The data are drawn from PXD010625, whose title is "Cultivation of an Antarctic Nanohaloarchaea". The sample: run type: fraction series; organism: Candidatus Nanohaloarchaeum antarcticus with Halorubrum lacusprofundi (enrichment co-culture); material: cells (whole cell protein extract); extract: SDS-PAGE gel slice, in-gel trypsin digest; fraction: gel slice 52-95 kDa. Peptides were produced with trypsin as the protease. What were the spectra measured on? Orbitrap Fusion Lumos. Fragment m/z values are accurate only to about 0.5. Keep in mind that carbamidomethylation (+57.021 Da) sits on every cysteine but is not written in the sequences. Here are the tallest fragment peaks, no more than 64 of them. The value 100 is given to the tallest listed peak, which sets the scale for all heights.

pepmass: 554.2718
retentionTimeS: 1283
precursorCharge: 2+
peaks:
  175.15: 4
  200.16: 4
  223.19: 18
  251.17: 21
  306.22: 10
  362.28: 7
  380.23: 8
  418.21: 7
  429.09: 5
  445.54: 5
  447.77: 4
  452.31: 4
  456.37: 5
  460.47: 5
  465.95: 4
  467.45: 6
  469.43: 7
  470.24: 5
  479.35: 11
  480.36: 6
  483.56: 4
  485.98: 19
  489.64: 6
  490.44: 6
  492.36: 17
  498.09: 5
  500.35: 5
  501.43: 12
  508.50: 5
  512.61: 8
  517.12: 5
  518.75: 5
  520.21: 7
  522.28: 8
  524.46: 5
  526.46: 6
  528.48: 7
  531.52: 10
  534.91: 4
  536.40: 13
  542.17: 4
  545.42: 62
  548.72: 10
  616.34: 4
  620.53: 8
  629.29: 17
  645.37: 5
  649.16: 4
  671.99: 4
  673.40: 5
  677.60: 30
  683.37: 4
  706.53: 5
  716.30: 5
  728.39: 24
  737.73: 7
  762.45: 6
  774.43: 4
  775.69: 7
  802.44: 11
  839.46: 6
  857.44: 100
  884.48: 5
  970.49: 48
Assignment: HLEVHGEMR
Probability correct: 0.99
Matched intensity: 59%; Bond coverage: 8 of 8; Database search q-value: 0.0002
Fragment ions: 857.44 = y7; 545.42 = precursor-18^2+; 970.49 = y8; 728.39 = y6; 251.17 = b2; 485.98 = y8^2+; 223.19 = a2; 629.29 = y5; 492.36 = y4; 479.35 = b4; 802.44 = b7; 306.22 = y2; 380.23 = b3; 418.21 = y3-17; 362.28 = b3-18; 839.46 = y7-18; 673.40 = b6; 645.37 = a6; 616.34 = b5; 774.43 = a7; 175.15 = y1